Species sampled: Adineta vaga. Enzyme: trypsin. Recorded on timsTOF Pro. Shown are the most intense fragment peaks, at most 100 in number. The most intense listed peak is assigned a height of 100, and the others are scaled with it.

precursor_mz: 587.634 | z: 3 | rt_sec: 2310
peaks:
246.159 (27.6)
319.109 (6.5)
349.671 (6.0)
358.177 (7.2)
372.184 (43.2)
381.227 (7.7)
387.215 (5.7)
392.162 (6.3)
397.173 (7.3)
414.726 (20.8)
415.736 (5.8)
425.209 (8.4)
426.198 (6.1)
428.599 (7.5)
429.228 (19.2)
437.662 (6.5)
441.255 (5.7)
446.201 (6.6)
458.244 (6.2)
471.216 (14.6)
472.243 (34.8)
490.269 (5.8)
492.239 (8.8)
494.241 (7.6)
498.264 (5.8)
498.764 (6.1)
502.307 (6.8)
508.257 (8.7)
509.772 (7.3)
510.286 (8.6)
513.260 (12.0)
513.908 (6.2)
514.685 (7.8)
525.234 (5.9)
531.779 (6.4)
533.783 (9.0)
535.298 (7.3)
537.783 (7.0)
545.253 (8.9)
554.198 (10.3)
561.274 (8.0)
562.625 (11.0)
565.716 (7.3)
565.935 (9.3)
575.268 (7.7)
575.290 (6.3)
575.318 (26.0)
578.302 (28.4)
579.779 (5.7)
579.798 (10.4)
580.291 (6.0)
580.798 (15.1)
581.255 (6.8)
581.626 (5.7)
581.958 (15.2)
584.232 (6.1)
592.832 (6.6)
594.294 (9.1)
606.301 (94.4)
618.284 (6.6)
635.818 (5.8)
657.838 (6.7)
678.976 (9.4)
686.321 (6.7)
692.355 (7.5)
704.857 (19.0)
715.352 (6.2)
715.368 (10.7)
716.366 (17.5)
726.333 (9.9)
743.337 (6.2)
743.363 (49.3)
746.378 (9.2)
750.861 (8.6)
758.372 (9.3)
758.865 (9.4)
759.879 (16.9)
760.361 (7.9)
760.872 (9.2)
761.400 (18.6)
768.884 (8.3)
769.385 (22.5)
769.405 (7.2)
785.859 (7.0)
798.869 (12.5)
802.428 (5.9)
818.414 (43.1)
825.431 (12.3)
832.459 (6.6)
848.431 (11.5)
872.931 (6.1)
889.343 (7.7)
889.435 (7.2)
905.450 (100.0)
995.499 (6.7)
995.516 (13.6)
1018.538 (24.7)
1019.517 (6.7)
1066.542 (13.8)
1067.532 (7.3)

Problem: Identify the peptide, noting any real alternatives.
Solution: RATYNHLSGWLTDAR
Estimated probability: 99%

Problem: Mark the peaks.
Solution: 246.159 is y2+, 372.184 is b6++, 458.244 is internal GWLT, 472.243 is b8++, 492.239 is b9-NH3++, 509.772 is y9++, 575.318 is y5+, 578.302 is y10++, 581.626 is precursor-H2O+++, 581.958 is precursor-NH3+++, 606.301 is b5+, 692.355 is b12-NH3++, 715.368 is a6+, 726.333 is b6-NH3+, 743.363 is b6+, 758.372 is b13++, 758.865 is y13-NH3++, 761.400 is y6+, 818.414 is y7+, 905.450 is y8+, 1018.538 is y9+

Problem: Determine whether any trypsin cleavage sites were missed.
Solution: 1 found, after R1.